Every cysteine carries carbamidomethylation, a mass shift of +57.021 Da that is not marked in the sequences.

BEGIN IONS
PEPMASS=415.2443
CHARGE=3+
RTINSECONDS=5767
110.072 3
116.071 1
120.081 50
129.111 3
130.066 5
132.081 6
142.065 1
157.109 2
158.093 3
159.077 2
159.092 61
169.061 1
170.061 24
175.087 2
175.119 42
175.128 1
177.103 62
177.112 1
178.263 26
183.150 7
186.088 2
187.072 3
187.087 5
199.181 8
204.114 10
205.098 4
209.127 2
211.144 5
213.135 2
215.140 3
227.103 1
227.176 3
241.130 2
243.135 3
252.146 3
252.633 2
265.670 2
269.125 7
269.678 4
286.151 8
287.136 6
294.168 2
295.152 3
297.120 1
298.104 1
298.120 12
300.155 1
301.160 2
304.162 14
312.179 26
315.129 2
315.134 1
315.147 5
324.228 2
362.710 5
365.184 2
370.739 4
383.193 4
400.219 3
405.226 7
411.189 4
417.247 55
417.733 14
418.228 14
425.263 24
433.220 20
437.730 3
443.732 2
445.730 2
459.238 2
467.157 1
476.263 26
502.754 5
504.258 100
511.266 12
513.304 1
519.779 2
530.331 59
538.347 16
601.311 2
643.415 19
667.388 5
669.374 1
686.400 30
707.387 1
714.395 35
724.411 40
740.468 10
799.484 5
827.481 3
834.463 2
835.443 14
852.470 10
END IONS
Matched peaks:
| m/z | ion |
|---|---|
| 175.119 | y1 +R |
| 304.162 | y2 +E |
| 417.247 | y3 +I |
| 209.127 | y3++ |
| 530.331 | y4 +I |
| 265.670 | y4++ |
| 643.415 | y5 +L |
| 740.468 | y6 +P |
| 370.739 | y6++ |
| 286.151 | b2 +RE |
| 433.220 | b3 +F |
| 504.258 | b4 +A |
| 252.633 | b4++ |
| 601.311 | b5 +P |
| 301.160 | b5++ |
| 714.395 | b6 +L |
| 827.481 | b7 +I |
| 157.109 | y1-H2O |
| 158.093 | y1-NH3 |
| 287.136 | y2-NH3 |
| 400.219 | y3-NH3 |
| 513.304 | y4-NH3 |
| 269.125 | b2-NH3 |
| 405.226 | a3 |
| 476.263 | a4 |
| 686.400 | a6 |
| 799.484 | a7 |
| 183.150 | internal PL-CO |
| 199.181 | internal LI-CO |
| 211.144 | internal PL |
| 215.140 | internal IE-CO |
| 227.176 | internal LI |
| 243.135 | internal IE |
| 324.228 | internal PLI |
| 120.081 | immonium F |
Likeliest peptide: REFAPLIIER
Confidence in the match: 99%
Molecular formula: C57H94N16O15 | Share of listed intensity explained: 54% | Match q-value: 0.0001 | Protein match: ATP synthase gamma chain (atpG, Q2K3G9) | Position in protein: 106-115 | Measured neutral mass: 1242.711 Da
Another precursor seems to contribute: GFWQGEIIHR (3+), giving b2 205.098, y2 312.179, y3 425.263, y4 538.347, y5 667.388, y6 724.411, y7 852.470

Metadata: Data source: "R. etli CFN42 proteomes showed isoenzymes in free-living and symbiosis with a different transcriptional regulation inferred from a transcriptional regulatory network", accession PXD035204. The biological material was derived from Rhizobium etli CFN 42. Digestion protease: trypsin. Setup: LTQ, HCD.